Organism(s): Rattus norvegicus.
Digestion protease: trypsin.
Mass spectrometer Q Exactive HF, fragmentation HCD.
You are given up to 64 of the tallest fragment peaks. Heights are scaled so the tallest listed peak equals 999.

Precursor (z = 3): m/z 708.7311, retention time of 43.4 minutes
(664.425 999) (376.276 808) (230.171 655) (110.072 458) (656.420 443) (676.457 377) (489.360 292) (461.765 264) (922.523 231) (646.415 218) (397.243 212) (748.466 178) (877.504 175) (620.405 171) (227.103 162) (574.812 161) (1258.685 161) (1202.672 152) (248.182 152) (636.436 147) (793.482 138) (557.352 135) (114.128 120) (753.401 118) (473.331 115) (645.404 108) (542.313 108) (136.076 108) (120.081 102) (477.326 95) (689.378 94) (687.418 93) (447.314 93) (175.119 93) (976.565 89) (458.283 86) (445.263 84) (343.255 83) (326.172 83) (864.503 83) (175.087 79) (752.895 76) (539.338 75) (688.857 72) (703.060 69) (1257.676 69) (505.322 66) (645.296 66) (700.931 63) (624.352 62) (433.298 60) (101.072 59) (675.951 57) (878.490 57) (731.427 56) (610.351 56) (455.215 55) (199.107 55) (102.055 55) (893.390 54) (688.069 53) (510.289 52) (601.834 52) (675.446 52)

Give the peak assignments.
y1: 376.276
y2: 489.360
y3: 620.405
y4: 748.466
y5: 877.504
y6: 976.565
y8: 1202.672
y8²⁺: 601.834
b2: 458.283
b3: 557.352
b4: 656.420
b5: 793.482
b5²⁺: 397.243
b6: 922.523
b6²⁺: 461.765
b7²⁺: 510.289
b8²⁺: 574.812
b9²⁺: 624.352
b10²⁺: 688.857
b11²⁺: 752.895
y4-NH3: 731.427
b3-H2O: 539.338
p-NH3³⁺: 703.060
internal EP-CO: 199.107
internal EP: 227.103
internal PEV: 326.172
internal EPEV: 455.215
immonium Q: 101.072
immonium E: 102.055
immonium H: 110.072
intact tag: 230.171
b11²⁺+i: 753.401

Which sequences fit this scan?
[TMT6plex]-VEVVHEPEVEQMLK[TMT6plex]
How sure: almost certain
Not ruled out: -

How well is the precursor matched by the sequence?
The error is +0.6 ppm relative to the theoretical m/z of 708.7307.

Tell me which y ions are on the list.
y1, y2, y3, y4, y5, y6 and y8.

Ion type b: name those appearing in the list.
b2, b3, b4, b5, b6, b7, b8, b9, b10 and b11.

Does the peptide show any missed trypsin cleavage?
There are none.